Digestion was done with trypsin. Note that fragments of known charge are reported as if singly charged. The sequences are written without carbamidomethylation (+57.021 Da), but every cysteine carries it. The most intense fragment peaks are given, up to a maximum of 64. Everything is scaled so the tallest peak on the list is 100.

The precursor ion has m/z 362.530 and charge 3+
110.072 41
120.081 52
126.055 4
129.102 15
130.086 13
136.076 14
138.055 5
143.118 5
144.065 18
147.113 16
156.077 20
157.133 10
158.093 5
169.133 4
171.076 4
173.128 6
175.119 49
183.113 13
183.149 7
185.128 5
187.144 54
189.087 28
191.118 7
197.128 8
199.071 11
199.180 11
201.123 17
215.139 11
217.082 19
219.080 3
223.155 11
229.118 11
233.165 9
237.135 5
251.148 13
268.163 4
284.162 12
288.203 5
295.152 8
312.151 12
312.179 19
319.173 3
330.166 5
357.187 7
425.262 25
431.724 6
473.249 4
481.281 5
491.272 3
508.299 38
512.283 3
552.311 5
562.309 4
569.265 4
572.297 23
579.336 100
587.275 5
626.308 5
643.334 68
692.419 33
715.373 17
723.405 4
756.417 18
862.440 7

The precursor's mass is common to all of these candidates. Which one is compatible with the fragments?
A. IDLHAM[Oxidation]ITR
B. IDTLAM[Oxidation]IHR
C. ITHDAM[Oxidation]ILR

Chosen: B (IDTLAM[Oxidation]IHR). The counts of b and y ions that match are 2 for A, 8 for B and 3 for C.

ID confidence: firm
Assignments: 579.336 -> y5-CH4SO, 643.334 -> y5, 175.119 -> y1, 110.072 -> imm. H, 508.299 -> y4-CH4SO, 692.419 -> y6-CH4SO, 425.262 -> y3, 572.297 -> y4, 312.179 -> y2, 756.417 -> y6, 201.123 -> a2, 229.118 -> b2, 295.152 -> y2-NH3, 330.166 -> b3, 626.308 -> y5-NH3, 158.093 -> y1-NH3